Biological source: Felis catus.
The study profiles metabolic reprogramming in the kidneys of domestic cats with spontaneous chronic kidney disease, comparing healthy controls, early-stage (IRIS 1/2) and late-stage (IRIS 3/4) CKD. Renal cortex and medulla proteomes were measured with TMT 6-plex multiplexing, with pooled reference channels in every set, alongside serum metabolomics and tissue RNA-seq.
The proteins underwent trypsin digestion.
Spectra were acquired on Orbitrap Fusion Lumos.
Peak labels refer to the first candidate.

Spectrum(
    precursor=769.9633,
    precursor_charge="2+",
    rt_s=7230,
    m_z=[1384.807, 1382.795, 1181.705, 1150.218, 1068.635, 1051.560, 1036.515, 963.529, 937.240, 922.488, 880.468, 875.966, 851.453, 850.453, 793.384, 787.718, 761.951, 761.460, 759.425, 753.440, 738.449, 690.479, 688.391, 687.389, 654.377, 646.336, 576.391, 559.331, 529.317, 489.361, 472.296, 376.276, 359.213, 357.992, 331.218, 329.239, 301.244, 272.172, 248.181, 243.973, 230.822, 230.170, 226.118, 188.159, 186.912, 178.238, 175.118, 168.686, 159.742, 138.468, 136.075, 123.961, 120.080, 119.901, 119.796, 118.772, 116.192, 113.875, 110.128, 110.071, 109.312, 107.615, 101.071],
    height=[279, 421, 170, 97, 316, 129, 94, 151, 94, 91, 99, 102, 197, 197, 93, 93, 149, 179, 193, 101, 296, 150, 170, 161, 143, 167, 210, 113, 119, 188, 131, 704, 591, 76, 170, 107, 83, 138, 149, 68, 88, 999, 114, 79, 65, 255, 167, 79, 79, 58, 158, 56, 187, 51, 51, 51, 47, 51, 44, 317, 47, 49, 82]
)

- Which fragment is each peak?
  376.276 [y1 +K(+229.16)]; 489.361 [y2 +L]; 576.391 [y3 +S]; 359.213 [b1 +(+229.16)-E]; 472.296 [b2 +I]; 559.331 [b3 +S]; 687.389 [b4 +Q]; 850.453 [b5 +Y]; 963.529 [b6 +I]; 331.218 [a1]; 761.460 [precursor-NH3++]; 101.071 [immonium Q]; 136.075 [immonium Y]; 230.170 [intact tag]; 851.453 [b5 isotope]

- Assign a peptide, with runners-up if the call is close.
  1. (+229.16)-EISQYISLK(+229.16) [0.99]

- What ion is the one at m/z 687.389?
  The peak at m/z 687.389 comes from b4, that is, the first 4 residues (EISQ), charge 1+.